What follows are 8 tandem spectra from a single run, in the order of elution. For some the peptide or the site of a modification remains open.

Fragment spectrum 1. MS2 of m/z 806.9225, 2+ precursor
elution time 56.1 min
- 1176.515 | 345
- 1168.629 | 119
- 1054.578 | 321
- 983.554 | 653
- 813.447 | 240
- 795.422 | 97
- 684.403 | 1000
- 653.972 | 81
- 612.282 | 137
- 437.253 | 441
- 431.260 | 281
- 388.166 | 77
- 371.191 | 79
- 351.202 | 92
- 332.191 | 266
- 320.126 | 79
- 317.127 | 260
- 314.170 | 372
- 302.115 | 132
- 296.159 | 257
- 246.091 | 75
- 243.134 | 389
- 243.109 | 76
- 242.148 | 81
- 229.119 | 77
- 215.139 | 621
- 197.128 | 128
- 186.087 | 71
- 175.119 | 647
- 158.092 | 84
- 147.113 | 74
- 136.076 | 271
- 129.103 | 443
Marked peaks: no ion series assigned
Peptide matches: unidentified
Observed mass: 1611.830 Da

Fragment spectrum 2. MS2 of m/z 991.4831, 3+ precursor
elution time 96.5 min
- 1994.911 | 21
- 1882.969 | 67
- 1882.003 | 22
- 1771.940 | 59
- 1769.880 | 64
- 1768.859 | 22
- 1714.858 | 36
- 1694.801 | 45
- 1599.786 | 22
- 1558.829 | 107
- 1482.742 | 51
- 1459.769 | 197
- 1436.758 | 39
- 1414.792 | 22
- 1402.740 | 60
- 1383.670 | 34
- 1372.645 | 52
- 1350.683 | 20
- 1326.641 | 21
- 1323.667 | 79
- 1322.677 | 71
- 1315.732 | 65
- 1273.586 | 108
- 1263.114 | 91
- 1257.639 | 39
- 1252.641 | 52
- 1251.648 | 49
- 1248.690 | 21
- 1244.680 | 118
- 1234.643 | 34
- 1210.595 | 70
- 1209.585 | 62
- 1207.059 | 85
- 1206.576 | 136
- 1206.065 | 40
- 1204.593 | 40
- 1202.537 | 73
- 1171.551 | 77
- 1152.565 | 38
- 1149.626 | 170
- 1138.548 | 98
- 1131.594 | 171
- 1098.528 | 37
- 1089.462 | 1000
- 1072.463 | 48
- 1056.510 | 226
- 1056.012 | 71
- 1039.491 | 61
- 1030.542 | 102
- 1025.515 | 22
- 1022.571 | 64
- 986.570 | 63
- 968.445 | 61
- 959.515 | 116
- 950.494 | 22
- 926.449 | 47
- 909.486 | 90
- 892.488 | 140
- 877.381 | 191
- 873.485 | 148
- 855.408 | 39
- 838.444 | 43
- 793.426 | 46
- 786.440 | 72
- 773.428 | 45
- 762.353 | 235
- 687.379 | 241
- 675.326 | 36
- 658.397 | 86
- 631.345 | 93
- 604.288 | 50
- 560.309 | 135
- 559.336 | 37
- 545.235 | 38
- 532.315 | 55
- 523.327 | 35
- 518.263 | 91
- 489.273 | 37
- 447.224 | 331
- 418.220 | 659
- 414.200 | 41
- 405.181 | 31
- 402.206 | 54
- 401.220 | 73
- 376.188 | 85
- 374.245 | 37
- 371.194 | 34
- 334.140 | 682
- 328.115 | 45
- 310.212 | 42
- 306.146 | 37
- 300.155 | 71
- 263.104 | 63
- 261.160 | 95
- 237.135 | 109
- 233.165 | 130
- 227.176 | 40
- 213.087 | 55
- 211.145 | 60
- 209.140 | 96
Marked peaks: no ion series assigned
Peptide matches: none found
Observed mass: 2971.427 Da
Part of the spectrum fits: ADFILANDPDADRLAVAIPDDSAADGWR (3+), giving b3 = 334.140, y3 = 418.220, b4 = 447.224, b5 = 560.309, y5 = 604.288, b6 = 631.345, y7 = 762.353, y8 = 877.381, y10 = 1089.462, y11 = 1202.537, y12 = 1273.586, y13 = 1372.645

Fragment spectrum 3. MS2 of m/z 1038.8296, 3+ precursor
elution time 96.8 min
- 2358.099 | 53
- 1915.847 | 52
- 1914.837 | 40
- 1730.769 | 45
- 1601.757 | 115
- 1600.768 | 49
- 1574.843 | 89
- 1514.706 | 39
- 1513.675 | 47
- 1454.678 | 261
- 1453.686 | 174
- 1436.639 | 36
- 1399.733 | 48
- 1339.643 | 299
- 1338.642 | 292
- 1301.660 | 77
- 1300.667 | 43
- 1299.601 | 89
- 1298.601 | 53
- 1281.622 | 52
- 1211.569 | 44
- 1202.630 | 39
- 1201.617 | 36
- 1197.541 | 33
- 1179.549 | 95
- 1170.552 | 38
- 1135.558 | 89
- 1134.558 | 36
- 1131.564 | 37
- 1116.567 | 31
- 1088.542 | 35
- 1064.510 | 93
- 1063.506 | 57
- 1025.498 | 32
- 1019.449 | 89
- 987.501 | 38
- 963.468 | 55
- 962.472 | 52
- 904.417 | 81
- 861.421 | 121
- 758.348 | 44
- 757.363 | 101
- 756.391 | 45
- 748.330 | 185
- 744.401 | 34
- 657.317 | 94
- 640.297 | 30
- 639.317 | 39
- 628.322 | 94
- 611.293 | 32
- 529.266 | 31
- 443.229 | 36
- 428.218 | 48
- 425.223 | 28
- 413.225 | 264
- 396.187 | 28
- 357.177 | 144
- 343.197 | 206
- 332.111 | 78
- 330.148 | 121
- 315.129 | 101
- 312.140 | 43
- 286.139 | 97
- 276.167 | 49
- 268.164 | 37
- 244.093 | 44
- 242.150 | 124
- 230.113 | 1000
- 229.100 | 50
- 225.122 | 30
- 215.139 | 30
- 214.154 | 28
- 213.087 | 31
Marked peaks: no ion series assigned
Peptide matches: no peptide assigned
Observed mass: 3113.467 Da

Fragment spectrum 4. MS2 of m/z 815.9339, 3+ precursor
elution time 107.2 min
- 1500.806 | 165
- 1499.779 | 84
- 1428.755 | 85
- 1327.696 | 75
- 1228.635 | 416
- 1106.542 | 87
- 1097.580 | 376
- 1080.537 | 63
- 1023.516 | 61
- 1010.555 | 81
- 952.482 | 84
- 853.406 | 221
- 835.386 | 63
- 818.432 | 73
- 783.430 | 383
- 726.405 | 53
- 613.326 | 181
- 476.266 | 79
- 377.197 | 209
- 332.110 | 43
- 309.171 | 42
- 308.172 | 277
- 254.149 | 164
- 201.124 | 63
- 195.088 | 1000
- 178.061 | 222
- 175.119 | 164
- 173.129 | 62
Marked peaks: no ion series assigned
Peptide matches: no confident match
Observed mass: 2444.780 Da

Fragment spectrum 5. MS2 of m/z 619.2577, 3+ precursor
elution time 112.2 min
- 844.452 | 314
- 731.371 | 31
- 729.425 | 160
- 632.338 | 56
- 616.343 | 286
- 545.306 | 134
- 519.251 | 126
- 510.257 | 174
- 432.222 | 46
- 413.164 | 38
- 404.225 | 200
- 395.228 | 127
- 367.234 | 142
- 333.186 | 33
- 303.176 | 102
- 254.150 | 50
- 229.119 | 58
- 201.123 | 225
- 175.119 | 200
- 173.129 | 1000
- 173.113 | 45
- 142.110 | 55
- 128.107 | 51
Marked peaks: no ion series assigned
Peptide matches: no peptide assigned
Observed mass: 1854.751 Da

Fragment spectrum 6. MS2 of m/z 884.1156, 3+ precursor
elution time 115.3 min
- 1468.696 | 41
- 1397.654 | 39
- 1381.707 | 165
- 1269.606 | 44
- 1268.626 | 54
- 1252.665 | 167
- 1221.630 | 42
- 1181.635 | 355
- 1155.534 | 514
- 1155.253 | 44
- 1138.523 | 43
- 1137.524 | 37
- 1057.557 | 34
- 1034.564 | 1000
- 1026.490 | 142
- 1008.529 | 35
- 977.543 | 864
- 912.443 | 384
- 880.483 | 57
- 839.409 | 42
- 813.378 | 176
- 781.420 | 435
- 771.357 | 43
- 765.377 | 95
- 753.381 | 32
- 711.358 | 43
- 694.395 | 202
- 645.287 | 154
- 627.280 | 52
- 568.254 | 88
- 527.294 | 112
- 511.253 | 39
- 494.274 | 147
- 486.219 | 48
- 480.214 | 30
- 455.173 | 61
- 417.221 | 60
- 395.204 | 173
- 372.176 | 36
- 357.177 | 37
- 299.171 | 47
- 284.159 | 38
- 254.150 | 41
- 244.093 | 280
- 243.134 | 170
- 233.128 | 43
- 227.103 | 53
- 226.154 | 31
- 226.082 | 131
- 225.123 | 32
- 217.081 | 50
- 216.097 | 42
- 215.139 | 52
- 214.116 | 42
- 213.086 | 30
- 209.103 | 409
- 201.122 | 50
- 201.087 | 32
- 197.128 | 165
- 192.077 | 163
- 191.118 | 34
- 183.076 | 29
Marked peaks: no ion series assigned
Peptide matches: unidentified
Observed mass: 2649.325 Da
Part of the spectrum fits: FPDPTSPAVNEIEAFGPVSSIVGYR (3+), giving y3 = 395.204, y4 = 494.274, b6 = 645.287, y7 = 781.420, b8 = 813.378, y8 = 880.483, b9 = 912.443, y9 = 977.543, b10 = 1026.490, y10 = 1034.564, b11 = 1155.534, y11 = 1181.635, y12 = 1252.665, y13 = 1381.707, b13 = 1397.654, b14 = 1468.696

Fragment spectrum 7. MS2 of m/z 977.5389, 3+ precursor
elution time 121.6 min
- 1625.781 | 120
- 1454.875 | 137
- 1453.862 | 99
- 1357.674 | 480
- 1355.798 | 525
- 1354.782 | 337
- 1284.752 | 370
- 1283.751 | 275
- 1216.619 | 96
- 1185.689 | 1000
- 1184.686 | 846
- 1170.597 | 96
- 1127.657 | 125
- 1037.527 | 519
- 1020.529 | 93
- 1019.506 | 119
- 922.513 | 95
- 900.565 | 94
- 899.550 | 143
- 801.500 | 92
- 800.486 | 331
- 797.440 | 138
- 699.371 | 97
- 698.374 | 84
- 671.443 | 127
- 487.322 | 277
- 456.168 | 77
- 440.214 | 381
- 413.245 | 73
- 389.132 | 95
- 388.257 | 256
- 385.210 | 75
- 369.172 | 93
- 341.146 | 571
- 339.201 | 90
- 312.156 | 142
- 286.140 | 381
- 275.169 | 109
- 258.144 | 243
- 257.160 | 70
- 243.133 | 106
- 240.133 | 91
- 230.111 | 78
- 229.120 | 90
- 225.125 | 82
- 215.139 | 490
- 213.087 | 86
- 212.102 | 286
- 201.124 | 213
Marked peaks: no ion series assigned
Peptide matches: no confident match
Observed mass: 2929.595 Da
Part of the spectrum fits: ELSIKHDVDPNEVVAVGDLVEALVLQK (3+), giving b2 = 243.133, y2 = 275.169, y3 = 388.257, y4 = 487.322, y6 = 671.443, y7 = 800.486, y8 = 899.550, b9 = 1037.527, y11 = 1184.686, y12 = 1283.751, y14 = 1453.862

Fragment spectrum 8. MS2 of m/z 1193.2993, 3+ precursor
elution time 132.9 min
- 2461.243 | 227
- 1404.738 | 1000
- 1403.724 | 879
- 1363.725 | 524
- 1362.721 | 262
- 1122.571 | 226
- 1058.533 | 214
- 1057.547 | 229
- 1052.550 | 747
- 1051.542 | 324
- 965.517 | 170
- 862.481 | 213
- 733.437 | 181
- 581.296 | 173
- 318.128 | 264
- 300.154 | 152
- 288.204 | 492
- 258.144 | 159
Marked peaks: no ion series assigned
Peptide matches: no peptide assigned
Observed mass: 3576.876 Da

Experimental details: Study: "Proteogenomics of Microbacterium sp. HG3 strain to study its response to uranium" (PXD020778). Taxon: Microbacterium sp. Sample details: strain: HG3. The sample was digested using trypsin. Data were collected on Q Exactive HF.